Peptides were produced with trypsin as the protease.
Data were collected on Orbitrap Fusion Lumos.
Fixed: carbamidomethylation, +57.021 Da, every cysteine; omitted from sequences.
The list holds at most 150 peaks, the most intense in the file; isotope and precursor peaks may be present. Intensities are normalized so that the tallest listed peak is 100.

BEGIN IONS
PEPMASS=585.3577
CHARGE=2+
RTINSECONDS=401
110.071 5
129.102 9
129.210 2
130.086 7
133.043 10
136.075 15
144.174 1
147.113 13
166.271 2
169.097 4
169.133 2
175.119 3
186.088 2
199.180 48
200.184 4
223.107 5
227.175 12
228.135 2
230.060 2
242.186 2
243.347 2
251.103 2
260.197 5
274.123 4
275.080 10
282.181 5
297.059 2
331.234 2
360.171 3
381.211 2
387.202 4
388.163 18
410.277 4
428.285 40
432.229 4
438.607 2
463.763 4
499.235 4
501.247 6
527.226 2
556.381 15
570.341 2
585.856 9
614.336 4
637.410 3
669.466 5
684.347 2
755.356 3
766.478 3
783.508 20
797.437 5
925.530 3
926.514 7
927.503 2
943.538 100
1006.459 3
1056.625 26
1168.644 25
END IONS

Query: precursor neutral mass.
With 1.00728 as the proton mass, (m/z − 1.00728) × 2 = 1168.701 Da.

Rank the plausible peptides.
IICNLKPALK, 0.99

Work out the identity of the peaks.
y1-H2O (129.102); y1-NH3 (130.086); C(cam) immonium (133.043); y1 (147.113); internal PA (169.097); a2 (199.180); a2 13C (200.184); b2 (227.175); internal NL (228.135); y2-H2O (242.186); y2 (260.197); internal IC (274.123); internal CN (275.080); internal PAL (282.181); y3 (331.234); b3 (387.202); internal ICN (388.163); y4-H2O (410.277); y4 (428.285); y8-NH3²⁺ (463.763); b4 (501.247); y5 (556.381); b5 (614.336); y6 (669.466); y7-NH3 (766.478); y7 (783.508); y8-NH3 (926.514); y8 (943.538); y9 (1056.625)